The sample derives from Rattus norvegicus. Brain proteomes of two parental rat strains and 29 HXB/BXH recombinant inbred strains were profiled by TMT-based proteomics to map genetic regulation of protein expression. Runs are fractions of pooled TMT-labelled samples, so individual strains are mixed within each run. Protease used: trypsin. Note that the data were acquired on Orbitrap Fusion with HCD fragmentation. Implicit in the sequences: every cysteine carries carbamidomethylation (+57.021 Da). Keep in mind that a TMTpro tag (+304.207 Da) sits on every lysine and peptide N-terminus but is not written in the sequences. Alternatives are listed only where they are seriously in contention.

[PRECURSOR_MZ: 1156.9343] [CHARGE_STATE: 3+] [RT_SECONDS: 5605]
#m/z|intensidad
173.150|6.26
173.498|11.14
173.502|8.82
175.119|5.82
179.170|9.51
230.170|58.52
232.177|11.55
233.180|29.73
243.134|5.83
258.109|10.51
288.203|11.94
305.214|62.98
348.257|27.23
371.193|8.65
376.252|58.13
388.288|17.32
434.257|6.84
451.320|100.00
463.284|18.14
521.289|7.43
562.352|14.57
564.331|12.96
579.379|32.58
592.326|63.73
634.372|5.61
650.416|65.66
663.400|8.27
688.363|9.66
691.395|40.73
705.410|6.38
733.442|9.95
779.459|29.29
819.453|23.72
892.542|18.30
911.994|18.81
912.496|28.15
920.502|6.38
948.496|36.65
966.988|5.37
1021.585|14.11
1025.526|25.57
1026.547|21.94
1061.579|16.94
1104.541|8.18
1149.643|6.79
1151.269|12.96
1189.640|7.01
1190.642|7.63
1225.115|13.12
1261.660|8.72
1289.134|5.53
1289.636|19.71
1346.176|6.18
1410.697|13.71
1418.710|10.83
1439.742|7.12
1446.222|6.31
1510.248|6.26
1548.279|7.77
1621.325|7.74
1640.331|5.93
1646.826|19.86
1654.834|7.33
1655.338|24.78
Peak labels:
m/z 451.320: y1
m/z 579.379: y2
m/z 650.416: y3
m/z 779.459: y4
m/z 892.542: y5
m/z 1021.585: y6
m/z 1149.643: y7
m/z 911.994: y13++
m/z 376.252: b1
m/z 463.284: b2
m/z 592.326: b3
m/z 691.395: b4
m/z 819.453: b5
m/z 948.496: b6
m/z 1061.579: b7
m/z 1189.640: b8
m/z 1418.710: b10
m/z 1646.826: b12
m/z 1289.134: b20++
m/z 562.352: y2-NH3
m/z 348.257: a1
m/z 564.331: a3
m/z 663.400: a4
m/z 920.502: a6
m/z 1151.269: parent-NH3+++
m/z 243.134: EL internal
m/z 258.109: QE internal
m/z 371.193: QEL internal
m/z 305.214: cleaved tag
m/z 912.496: y13++ 13C
m/z 1190.642: b8 13C
Top candidate: ASEVQELQNDLDRETSSLQELEAQK, firm, 99%
Modifications: only the fixed ones | Molecular formula: C133[13C]14H244N36[15N]4O55 | Calculated mass: 3467.7877 Da | Error: -1.9 ppm | Intensity explained: 66% | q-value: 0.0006 | From protein: Epidermal growth factor receptor substrate 15-like 1 (Eps15l1, A0A8I6A726) | Protein positions: 418-442 | Neutral mass: 3467.781 Da